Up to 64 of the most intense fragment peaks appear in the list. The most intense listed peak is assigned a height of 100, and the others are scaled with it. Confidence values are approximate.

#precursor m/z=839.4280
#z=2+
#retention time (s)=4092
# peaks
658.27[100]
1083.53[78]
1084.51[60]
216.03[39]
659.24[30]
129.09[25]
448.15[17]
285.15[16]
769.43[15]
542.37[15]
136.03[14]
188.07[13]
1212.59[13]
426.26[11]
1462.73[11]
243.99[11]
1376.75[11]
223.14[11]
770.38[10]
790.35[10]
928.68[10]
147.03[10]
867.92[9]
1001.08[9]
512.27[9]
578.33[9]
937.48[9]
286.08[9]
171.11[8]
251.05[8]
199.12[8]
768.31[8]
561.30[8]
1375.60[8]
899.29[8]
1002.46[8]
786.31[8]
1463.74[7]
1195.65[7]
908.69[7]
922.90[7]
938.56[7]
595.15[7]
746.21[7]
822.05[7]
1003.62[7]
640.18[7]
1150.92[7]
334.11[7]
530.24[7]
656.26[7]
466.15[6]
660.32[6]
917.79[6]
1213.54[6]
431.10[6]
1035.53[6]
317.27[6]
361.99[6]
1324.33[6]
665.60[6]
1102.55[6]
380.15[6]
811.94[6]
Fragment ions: y1 (147.03) | y3 (317.27) | y5 (561.30) | y6 (658.27) | y7 (786.31) | y10 (1083.53) | y10++ (542.37) | y11 (1212.59) | y12 (1375.60) | y13 (1462.73) | b2 (216.03) | b4 (466.15) | b5 (595.15) | y1-H2O (129.09) | y7-NH3 (769.43) | y11-NH3 (1195.65) | b2-NH3 (199.12) | b3-H2O (285.15) | b4-H2O (448.15) | b9-H2O (1002.46) | a2 (188.07) | imm. Y (136.03) | y6 iso1 (659.24) | y10 iso1 (1084.51) | y11 iso1 (1213.54) | y13 iso1 (1463.74)
Peptide matches:
  NTSYEPSIQPPFGLK - secure
Modifications: none; Monoisotopic mass: 1676.8410 Da; Error: +0.3 ppm; Share of listed intensity explained: 64%; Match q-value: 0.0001; Order taken from the database: N1-T2, P6-I8, P11-F12, G13-L14

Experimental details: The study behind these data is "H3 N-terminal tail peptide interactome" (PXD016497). Species of origin: Xenopus laevis. The sample: material: egg extract; extract: biotinylated H3.3 N-terminal tail peptide pull-down, streptavidin beads. Enzyme used for proteolysis: trypsin. Which instrument and fragmentation? Orbitrap Fusion and HCD. Fragment tolerance: 0.5 m/z.